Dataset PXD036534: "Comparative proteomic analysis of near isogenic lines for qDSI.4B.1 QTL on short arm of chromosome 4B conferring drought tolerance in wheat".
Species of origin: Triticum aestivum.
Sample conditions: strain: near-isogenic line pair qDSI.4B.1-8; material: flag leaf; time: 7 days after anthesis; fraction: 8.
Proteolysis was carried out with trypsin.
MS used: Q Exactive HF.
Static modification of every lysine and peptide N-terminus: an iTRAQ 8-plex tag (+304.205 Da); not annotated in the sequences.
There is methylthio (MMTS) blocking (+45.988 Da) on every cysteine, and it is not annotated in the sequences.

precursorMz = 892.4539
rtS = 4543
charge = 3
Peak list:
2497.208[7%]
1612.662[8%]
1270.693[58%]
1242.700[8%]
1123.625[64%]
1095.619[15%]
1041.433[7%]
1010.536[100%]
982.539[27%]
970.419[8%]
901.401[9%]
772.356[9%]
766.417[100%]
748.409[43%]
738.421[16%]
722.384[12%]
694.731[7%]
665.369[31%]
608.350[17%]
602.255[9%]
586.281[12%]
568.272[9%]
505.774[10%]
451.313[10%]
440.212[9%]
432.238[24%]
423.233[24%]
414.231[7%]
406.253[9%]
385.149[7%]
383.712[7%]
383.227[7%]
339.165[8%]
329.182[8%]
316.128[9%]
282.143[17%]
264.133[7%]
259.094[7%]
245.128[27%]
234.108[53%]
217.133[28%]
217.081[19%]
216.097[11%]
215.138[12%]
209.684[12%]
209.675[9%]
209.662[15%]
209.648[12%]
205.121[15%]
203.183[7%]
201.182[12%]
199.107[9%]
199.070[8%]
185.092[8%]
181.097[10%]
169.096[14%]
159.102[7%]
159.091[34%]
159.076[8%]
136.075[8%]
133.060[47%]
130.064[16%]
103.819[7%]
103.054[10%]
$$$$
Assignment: TTTGTPFLFPTTGTGAWESALTN
Probability: 0.90
Not ruled out: none
Modifications: only the fixed ones
Elemental formula: C114[13C]7H183N28[15N]O39
Monoisotopic mass: 2674.3433 Da
Precursor mass error: -1.3 ppm
Bond coverage: 9 of 22
From protein: alanine--glyoxylate transaminase (CFC21_102501, A0A9R1M5L6)
Location: 57-79
Specificity: one end was not made by the enzyme
Order taken from the database: P6-F7, P10-L21
Peaks accounted for: 133.06 y1, 234.11 y2, 406.25 b1, 608.35 b3, 665.37 b4, 766.42 b5, 1010.54 b7, 1123.63 b8, 1270.69 b9, 216.10 y2-18, 217.08 y2-17, 329.18 y3-18, 748.41 b5-18, 738.42 a5, 982.54 a7, 1095.62 a8, 1242.70 a9, 159.08 TG internal, 181.10 TP-18 internal, 199.11 TP internal, 215.14 LT internal, 217.13 PF-28 internal, 245.13 PF internal, 316.13 WE internal, 159.09 W immonium